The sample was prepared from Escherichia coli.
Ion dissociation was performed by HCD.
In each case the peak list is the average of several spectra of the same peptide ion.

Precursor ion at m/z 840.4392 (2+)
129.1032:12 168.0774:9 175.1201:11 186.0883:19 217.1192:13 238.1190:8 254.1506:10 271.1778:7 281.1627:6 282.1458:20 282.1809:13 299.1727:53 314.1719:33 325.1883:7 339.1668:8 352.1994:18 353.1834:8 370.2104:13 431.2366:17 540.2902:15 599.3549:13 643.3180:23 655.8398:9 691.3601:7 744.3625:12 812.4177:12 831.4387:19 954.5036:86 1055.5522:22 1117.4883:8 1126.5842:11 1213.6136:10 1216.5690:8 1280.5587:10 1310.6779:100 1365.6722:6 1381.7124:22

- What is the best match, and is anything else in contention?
  QGIAPSATPITPDQQR
How sure: high
Next best: none

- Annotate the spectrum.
  175.1201 [y1], 431.2366 [y3], 643.3180 [y5], 744.3625 [y6], 954.5036 [y8], 1055.5522 [y9], 1126.5842 [y10], 1213.6136 [y11], 1310.6779 [y12], 655.8398 [y12(2+)], 1381.7124 [y13], 691.3601 [y13(2+)], 186.0883 [b2], 299.1727 [b3], 370.2104 [b4], 168.0774 [b2-18], 281.1627 [b3-18], 282.1458 [b3-17], 352.1994 [b4-18], 353.1834 [b4-17], 271.1778 [a3], 831.4387 [p-18(2+)], 282.1809 [internal-IAP]

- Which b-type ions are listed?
  b2, b3 and b4.